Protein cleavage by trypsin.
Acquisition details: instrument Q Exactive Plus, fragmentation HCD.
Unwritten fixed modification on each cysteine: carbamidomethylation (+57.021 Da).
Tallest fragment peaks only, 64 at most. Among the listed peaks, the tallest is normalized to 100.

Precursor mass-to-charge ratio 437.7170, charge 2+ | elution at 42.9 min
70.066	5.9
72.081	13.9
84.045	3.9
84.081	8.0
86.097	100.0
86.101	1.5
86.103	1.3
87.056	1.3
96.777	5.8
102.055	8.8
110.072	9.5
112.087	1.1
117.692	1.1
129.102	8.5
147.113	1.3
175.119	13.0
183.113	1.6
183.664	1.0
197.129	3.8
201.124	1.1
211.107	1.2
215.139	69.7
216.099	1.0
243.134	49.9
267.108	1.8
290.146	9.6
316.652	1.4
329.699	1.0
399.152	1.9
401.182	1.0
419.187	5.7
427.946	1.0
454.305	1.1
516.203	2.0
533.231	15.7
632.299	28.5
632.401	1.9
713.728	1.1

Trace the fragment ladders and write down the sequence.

The uncharged mass of the precursor at m/z 437.7170 (2+) is 873.419 Da.

y series, C-terminal end first, starting from the mass of water plus a proton (19.018):
y1 175.119: +156.101 = R
y2 290.146: +115.027 = D
y3 419.187: +129.041 = E
y4 533.231: +114.044 = N
y5 632.299: +99.068 = V
Taking the last y ion from MH+ leaves 242.13 = a gap that fits E + L/I, or K + N (order open)

Partial sequence: (242.13 Da)VNEDR.

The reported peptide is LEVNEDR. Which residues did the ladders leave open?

242.13 = LE (calculated 242.127)
Whole peptide: calculated 873.419 Da, measured 873.419.

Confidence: 99%
Fragment annotation: 72.081 -> Imm-V, 84.045 -> Imm-E-H2O, 86.097 -> Imm-L/I, 87.056 -> Imm-N, 102.055 -> Imm-E, 112.087 -> Imm-R-NH3, 175.119 -> y1, 215.139 -> a2, 243.134 -> b2, 290.146 -> y2, 316.652 -> y5++, 419.187 -> y3, 516.203 -> y4-NH3, 533.231 -> y4, 632.299 -> y5